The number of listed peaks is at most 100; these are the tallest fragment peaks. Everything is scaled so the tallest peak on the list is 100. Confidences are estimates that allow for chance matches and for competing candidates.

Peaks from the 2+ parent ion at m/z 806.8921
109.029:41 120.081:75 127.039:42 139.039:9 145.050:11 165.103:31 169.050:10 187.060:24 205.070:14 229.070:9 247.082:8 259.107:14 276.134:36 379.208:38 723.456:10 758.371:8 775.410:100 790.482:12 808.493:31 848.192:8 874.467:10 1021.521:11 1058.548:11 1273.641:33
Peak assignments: imm(F) at 120.081, b2-NH3 at 259.107, b2 at 276.134, y3 at 379.208, y7 at 775.410, y9 at 1021.521
First choice: FQSGATM[+15.9949]VPLADFGR - 0.90
Monoisotopic mass: 1611.7715 Da; Precursor error: -1.2 ppm; Explained intensity: 46%; Bonds covered: 4 of 14; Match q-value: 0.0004; Cleavage: one end was not made by the enzyme

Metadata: For digestion, trypsin was used. Data were collected on Q Exactive.